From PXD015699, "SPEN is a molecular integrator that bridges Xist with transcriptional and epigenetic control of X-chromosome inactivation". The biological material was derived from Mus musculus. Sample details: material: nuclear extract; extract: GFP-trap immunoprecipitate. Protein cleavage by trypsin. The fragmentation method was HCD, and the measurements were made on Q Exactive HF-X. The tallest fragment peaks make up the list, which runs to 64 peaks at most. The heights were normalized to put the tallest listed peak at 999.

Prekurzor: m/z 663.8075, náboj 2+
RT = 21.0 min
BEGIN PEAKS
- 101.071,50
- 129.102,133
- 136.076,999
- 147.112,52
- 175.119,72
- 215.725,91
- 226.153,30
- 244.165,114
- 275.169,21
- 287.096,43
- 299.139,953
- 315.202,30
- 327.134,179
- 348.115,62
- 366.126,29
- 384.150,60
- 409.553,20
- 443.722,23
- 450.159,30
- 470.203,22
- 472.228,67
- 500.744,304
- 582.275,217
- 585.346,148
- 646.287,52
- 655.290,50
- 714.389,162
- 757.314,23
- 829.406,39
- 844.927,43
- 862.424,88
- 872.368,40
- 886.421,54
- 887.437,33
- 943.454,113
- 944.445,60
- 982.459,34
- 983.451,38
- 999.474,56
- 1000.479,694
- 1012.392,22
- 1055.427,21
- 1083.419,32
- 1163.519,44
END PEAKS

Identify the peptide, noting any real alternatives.
YYGGGN[+0.9840]EGGRAPK - very strong, 99%

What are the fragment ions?
129.10 = y1-H2O; 136.08 = Y immonium; 147.11 = y1; 226.15 = y2-H2O; 244.17 = y2; 287.10 = internal-GGGN[+0.9840]; 299.14 = a2; 315.20 = y3; 327.13 = b2; 384.15 = b3; 443.72 = y9^2; 472.23 = y10^2; 500.74 = y11^2; 582.28 = y12^2; 585.35 = y6; 655.29 = precursor-NH3^2; 714.39 = y7; 829.41 = y8; 886.42 = y9; 943.45 = y10; 982.46 = y11-H2O; 983.45 = y11-NH3; 1000.48 = y11